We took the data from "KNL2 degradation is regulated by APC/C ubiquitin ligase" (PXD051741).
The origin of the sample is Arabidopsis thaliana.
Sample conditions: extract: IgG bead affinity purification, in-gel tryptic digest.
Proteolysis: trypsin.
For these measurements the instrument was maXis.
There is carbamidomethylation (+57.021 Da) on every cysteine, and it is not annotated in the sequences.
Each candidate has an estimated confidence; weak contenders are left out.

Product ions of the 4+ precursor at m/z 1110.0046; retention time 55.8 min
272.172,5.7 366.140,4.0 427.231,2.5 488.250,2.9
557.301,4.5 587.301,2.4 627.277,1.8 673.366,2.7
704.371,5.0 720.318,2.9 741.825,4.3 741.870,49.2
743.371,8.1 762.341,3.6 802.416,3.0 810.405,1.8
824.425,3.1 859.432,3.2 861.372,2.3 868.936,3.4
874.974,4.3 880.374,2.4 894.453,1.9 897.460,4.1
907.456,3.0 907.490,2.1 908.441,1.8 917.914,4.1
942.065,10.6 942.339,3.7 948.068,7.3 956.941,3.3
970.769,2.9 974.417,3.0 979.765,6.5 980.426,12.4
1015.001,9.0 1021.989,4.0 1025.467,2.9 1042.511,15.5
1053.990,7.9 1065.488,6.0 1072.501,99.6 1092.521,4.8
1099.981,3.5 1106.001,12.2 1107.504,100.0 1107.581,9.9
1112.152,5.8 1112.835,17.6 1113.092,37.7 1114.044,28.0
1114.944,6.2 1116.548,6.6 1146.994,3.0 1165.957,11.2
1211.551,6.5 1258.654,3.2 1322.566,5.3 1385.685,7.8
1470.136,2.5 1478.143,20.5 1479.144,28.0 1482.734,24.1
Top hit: LEAFSSENNQYSHLSTHDFSDSM[Oxidation]PTLPPDNLQNFVADPR
Confidence in the match: possible, 60%
Lower-ranked matches: none close
Neutral mass: 4435.989 Da
Annotation: 272.172 y2 +PR, 557.301 y5 +VAD, 704.371 y6 +F, 587.301 y10++, 1385.685 y12 +PD, 1482.734 y13 +P, 741.870 y13++, 897.460 y16++ +PTL, 1322.566 b23++, 948.068 b25+++ +PT, 1478.143 b26++ +L, 861.372 b8-NH3, 974.417 b9-H2O